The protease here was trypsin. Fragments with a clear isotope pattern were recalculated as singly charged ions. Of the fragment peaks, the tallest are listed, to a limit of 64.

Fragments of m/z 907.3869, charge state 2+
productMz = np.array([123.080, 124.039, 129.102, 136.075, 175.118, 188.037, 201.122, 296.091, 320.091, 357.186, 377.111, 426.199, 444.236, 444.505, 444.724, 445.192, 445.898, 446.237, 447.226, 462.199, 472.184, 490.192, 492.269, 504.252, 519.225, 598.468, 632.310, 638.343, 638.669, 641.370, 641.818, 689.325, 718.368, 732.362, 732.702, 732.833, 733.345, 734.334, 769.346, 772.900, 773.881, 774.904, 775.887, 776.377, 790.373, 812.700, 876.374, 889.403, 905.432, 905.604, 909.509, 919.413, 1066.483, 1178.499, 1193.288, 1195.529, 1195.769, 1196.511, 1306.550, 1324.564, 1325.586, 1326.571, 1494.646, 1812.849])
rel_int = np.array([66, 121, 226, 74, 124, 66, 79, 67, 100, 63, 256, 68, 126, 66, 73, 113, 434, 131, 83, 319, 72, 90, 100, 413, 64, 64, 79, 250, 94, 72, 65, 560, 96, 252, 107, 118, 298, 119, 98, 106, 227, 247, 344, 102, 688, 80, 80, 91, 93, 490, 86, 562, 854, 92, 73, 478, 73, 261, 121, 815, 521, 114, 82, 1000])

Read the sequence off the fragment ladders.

Precursor m/z = 907.3869, charge = 2+, neutral mass = 1812.759 Da.

y ions: C-terminus first, starting mass water plus a proton (19.018):
y1 175.118: +156.100 = R
y? 447.226: +272.108 = residues not identified by this step
y? 504.252: +57.026 = G
y? 632.310: +128.058 = Q
y? 689.325: +57.015 = G
y? 790.373: +101.048 = T
y? 919.413: +129.040 = E
y? 1066.483: +147.070 = F
y? 1195.529: +129.046 = E
y? 1324.564: +129.035 = E
From the last y ion to the whole peptide (MH+): 489.20 = residues not identified by this step

b ions read from the N-terminal end; the starting point is a proton (1.007):
b? 320.091: +319.084 = residues not identified by this step
b? 377.111: +57.020 = G
b? 490.192: +113.081 = L/I

Result: [319.084]GLEEFETGQG[272.108]R, incomplete where a mass is shown. L stands for leucine or isoleucine, which have the same mass.

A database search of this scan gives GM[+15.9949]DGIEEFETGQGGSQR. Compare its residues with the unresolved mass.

GM[+15.9949]D weighs 319.084, for the gap of 319.084.
GSQ weighs 272.112, for the gap of 272.108.
Calculated mass 1812.758 Da; observed 1812.759 Da.

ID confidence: almost certain
Annotation: {"175.118": "y1", "447.226": "y4", "504.252": "y5", "632.310": "y6", "689.325": "y7", "790.373": "y8", "919.413": "y9", "1066.483": "y10", "1195.529": "y11", "1324.564": "y12", "1494.646": "y14", "320.091": "b3", "377.111": "b4", "490.192": "b5", "1178.499": "y11-17", "1306.550": "y12-18", "472.184": "b5-18", "462.199": "a5"}